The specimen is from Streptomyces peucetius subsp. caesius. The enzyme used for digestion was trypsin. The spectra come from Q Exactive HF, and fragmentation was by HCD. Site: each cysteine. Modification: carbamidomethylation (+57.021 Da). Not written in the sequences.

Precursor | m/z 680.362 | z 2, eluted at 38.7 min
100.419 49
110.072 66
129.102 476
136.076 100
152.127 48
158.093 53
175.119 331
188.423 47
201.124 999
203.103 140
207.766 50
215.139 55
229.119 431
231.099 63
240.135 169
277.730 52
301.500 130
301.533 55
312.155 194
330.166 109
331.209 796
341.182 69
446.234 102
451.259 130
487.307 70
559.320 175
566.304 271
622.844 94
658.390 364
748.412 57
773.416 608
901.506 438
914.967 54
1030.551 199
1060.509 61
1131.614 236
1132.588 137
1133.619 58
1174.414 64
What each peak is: 175.12 y1+ | 331.21 y3+ | 446.23 y4+ | 559.32 y5+ | 658.39 y6+ | 773.42 y7+ | 901.51 y8+ | 451.26 y8++ | 1030.55 y9+ | 566.30 y10++ | 622.84 y11++ | 229.12 b2+ | 330.17 b3+ | 158.09 y1-NH3+ | 312.16 b3-H2O+ | 201.12 a2+ | 203.10 internal-TE-CO | 215.14 internal-IT | 231.10 internal-TE
Plausible peptides:
1. DITEKDVLDGVR	0.99
Modifications: none; Molecular formula: C57H98N16O22; Explained intensity: 73%; Bonds covered: 10 of 11; Protein match: DsrE family protein (OGH68_16870, A0ABY6I8G5); Location: 88-99; Species: Streptomyces peucetius; Observed mass: 1358.709 Da; Stretches of unproven order: G10-V11